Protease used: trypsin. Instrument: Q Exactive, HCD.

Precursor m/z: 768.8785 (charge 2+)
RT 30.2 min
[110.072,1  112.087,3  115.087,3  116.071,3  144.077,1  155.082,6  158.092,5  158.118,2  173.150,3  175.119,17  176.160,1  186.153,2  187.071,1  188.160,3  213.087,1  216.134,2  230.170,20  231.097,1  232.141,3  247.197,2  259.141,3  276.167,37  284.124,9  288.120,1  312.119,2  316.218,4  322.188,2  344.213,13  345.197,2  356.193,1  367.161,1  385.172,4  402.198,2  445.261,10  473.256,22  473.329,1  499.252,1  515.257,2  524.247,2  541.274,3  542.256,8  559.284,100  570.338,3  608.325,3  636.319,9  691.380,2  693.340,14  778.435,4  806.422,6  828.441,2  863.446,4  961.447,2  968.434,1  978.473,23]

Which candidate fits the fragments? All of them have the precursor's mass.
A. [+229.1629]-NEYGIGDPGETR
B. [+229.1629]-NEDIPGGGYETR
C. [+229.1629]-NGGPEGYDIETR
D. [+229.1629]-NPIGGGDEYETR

A, namely [+229.1629]-NEYGIGDPGETR. Matching the b and y ions to the spectrum gives 10 for A, 4 for B, 3 for C and 3 for D.

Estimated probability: 99%
Marked peaks: 112.087 is imm. R-NH3, 155.082 is internal-PG, 158.092 is y1-NH3+, 175.119 is y1+, 187.071 is internal-GE, 213.087 is internal-DP, 230.170 is whole tag, 231.097 is internal-ET, 259.141 is y2-NH3+, 276.167 is y2+, 284.124 is internal-PGE, 288.120 is internal-GET, 316.218 is a1+, 344.213 is b1+, 385.172 is internal-PGET, 445.261 is a2+, 473.256 is b2+, 541.274 is y5-H2O+, 542.256 is y5-NH3+, 559.284 is y5+, 608.325 is a3+, 636.319 is b3+, 693.340 is b4+, 778.435 is a5+, 806.422 is b5+, 863.446 is b6+, 961.447 is b7-NH3+, 978.473 is b7+